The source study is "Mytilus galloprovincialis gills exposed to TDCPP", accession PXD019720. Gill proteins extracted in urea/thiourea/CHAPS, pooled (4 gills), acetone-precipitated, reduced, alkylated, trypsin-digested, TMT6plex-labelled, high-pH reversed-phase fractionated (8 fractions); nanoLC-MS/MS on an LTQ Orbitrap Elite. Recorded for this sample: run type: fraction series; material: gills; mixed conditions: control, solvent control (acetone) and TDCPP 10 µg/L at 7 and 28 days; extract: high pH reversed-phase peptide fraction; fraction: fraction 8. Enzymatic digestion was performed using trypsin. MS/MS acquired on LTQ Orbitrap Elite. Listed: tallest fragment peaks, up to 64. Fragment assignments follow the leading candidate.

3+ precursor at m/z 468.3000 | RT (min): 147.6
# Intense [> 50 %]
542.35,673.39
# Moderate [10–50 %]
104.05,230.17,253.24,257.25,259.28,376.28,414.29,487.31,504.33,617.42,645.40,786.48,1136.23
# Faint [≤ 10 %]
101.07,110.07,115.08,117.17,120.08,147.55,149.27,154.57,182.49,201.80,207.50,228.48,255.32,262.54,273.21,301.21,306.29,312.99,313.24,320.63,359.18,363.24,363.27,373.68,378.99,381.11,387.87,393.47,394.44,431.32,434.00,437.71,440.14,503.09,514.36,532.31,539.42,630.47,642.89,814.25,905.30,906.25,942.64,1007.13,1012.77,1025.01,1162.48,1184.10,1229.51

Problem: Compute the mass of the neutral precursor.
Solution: Applying (m/z − 1.00728) × 3 yields 1401.878 Da.

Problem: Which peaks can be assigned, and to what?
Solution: b3+ at 542.35 | b4+ at 673.39 | y2+ at 504.33 | b2+ at 414.29 | y1+ at 376.28 | y3+ at 617.42 | intact tag at 230.17 | a4+ at 645.40 | b5+ at 786.48 | y2-NH3+ at 487.31 | M immonium at 104.05 | b1+ at 301.21 | a3+ at 514.36 | a1+ at 273.21 | Q immonium at 101.07

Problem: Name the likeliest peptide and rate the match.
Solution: {"(+229.16)-ALQMLIQK(+229.16)": "almost certain, 99%"}

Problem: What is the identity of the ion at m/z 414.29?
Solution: m/z 414.29 is b2+: the first 2 residues (AL), charge 1+.

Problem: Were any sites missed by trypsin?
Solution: No.

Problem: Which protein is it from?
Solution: VWFA domain-containing protein (MGAL_10B053114, A0A8B6EJF4), residues 318 to 325; number of other genes with the same peptide: 2.